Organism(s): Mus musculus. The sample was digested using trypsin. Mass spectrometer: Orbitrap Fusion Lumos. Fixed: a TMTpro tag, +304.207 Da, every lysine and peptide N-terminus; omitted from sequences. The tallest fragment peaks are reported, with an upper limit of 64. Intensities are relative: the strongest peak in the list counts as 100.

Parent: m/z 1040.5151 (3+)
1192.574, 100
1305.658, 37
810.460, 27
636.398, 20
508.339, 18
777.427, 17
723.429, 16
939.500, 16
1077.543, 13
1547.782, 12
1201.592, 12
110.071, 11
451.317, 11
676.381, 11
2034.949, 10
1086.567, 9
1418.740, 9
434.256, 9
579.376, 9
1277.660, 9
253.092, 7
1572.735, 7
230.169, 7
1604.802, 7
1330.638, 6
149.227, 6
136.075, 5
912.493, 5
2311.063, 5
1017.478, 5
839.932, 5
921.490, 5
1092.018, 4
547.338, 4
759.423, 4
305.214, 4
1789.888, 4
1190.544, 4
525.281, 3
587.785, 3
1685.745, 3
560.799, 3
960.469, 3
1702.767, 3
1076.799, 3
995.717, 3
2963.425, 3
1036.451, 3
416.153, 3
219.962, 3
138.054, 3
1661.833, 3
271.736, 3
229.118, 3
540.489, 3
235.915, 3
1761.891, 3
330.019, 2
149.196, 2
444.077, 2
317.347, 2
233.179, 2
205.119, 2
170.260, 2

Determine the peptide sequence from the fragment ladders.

At charge 3+, a precursor m/z of 1040.5151 gives a neutral mass of 3118.523 Da.

We read the y series from the C-terminus, starting from water plus a proton (19.018):
y1 451.317: +432.299 = K(+304.21)
y2 508.339: +57.022 = G
y3 579.376: +71.037 = A
y4 636.398: +57.022 = G
y5 723.429: +87.031 = S
y6 810.460: +87.031 = S
y7 939.500: +129.040 = E
y8 1086.567: +147.067 = F
y9 1201.592: +115.025 = D
y10 1330.638: +129.046 = E
y 1572.735: +242.097 = tentatively N + Q, order unknown
The last y ion falls 1546.80 short of MH+, which corresponds to a gap that this step does not resolve

b series, N-terminal end first, starting from the mass of a proton (1.007):
b1 434.256: +433.249 = E with the terminal +304.21
b2 547.338: +113.082 = L/I
b3 676.381: +129.043 = E
b4 777.427: +101.046 = T
b6 1077.543: +300.116 = tentatively H + Y, or N + W, order unknown
b7 1192.574: +115.031 = maybe D
b8 1305.658: +113.084 = L/I
b9 1418.740: +113.082 = L/I
b10 1547.782: +129.042 = E
b11 1604.802: +57.020 = G
b12 1661.833: +57.031 = G
b13 1789.888: +128.055 = Q

Together the steps give ELET[gap 300.116][gap 115.031]LLEGGQEDFESSGAGK, with each open stretch written as its mass. Each L may be isoleucine.

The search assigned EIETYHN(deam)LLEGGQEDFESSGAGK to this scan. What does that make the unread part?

300.116 = YH (calculated 300.122)
115.031 = N(deam) (calculated 115.027)
Calculated mass 3118.523 Da; observed 3118.523 Da.

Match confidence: 99%
Fragment ions:
  110.071 imm(H)
  136.075 imm(Y)
  229.118 int. N(deam)L
  253.092 int. HN(deam)
  305.214 intact tag
  416.153 int. YHN(deam)
  434.256 b1+
  451.317 y1+
  508.339 y2+
  547.338 b2+
  579.376 y3+
  587.785 b7-H2O++
  636.398 y4+
  676.381 b3+
  723.429 y5+
  759.423 b4-H2O+
  777.427 b4+
  810.460 y6+
  921.490 y7-H2O+
  939.500 y7+
  1017.478 b15++
  1077.543 b6+
  1086.567 y8+
  1190.544 b18-NH3++
  1192.574 b7+
  1201.592 y9+
  1277.660 a8+
  1305.658 b8+
  1330.638 y10+
  1418.740 b9+
  1547.782 b10+
  1572.735 y13+
  1604.802 b11+
  1661.833 b12+
  1761.891 a13+
  1789.888 b13+